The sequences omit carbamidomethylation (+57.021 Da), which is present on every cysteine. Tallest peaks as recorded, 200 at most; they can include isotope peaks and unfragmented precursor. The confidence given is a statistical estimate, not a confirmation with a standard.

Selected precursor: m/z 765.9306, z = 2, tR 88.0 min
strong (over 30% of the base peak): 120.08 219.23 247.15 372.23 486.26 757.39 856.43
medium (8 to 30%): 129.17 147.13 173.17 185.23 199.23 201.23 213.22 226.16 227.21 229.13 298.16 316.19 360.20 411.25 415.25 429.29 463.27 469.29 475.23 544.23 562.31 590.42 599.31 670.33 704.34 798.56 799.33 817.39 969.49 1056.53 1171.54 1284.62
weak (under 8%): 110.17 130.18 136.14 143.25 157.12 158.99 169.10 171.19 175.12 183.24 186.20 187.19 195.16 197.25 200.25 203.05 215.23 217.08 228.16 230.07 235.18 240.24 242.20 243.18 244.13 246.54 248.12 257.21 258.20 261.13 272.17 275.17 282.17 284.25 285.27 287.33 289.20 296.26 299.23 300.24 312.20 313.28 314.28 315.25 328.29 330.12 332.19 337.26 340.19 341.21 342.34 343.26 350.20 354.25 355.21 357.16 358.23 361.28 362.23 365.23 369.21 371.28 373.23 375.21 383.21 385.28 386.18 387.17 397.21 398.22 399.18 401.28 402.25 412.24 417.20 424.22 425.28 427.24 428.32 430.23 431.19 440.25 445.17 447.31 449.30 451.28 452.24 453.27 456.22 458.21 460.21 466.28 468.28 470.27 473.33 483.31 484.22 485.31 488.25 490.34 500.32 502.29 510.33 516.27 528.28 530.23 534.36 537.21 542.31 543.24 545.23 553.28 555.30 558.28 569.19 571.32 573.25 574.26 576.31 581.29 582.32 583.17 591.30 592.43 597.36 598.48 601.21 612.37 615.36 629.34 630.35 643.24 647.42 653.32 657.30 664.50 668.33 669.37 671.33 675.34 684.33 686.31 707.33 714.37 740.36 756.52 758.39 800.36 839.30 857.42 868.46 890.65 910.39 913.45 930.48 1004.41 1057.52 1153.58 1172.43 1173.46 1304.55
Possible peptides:
* FVIDSIVSAINPQK [confident, 99%]
Modified residues: none
Chemical formula: C70H115N17O21
Theoretical neutral mass: 1529.8453 Da
Precursor mass error: +0.9 ppm
Share of listed intensity explained: 45%
Bond coverage: 12 of 13
Stretches of unproven order: F1-V2
What each peak is:
y1 147.13
a2 219.23
b2-H2O 229.13
b2 247.15
y2 275.17
a3 332.19
b3 360.20
b3 13C 361.28
y3 372.23
y3 13C 373.23
y4-NH3 469.29
y4-NH3 13C 470.27
b4 475.23
y4 486.26
b5-H2O 544.23
b5-H2O 13C 545.23
b5 562.31
y5-NH3 582.32
y5 599.31
b6-H2O 657.30
y6 670.33
y6 13C 671.33
b6 675.34
y7-NH3 740.36
y7 757.39
y7 13C 758.39
y8 856.43
y8 13C 857.42
y9 969.49
y10 1056.53
y10 13C 1057.52
y11-H2O 1153.58
y11 1171.54
y11 13C 1172.43
y12 1284.62

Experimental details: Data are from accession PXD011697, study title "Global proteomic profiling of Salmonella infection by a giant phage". The analysed material came from Salmonella phage SPN3US. Proteolysis: trypsin. The mass spectrometer used for acquisition was Orbitrap Fusion Lumos. Fragment m/z values are accurate only to about 0.5.